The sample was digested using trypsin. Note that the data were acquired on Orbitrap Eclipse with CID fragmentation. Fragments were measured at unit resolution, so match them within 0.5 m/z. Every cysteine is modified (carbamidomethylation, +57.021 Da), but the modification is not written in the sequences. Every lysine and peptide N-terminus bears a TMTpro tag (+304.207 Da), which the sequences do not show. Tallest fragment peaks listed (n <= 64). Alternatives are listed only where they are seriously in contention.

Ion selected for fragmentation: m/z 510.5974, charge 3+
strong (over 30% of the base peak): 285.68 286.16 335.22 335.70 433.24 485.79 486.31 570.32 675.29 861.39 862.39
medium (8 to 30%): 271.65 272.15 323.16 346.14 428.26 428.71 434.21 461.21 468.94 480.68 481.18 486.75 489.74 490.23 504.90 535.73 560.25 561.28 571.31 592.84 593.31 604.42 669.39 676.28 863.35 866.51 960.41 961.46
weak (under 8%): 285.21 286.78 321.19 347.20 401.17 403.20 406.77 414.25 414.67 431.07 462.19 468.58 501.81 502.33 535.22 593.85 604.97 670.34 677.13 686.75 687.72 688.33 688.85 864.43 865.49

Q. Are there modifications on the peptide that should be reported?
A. Nope.

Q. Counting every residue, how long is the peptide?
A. 11 residues in total.

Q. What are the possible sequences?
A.
1) GAHVWDVDGNR (confidence 99%)

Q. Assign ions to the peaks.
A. 285.68: b3^2; 335.22: b4^2; 861.39: y7; 570.32: b3; 675.29: y6; 485.79: b6^2; 433.24: b2; 560.25: y5; 346.14: y3; 428.26: b5^2; 504.90: precursor-H2O^3; 571.31: b3 isotope; 592.84: b8^2; 461.21: y4; 271.65: y5-H2O^2; 481.18: y8^2; 669.39: b4; 561.28: y5 isotope; 960.41: y8; 434.21: b2 isotope; 535.73: b7^2; 670.34: b4 isotope; 462.19: y4 isotope

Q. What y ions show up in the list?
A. y3, y4, y5, y6, y7 and y8.

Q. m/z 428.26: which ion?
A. For m/z 428.26, the assignment is b5^2: the first 5 residues (GAHVW), charge 2+.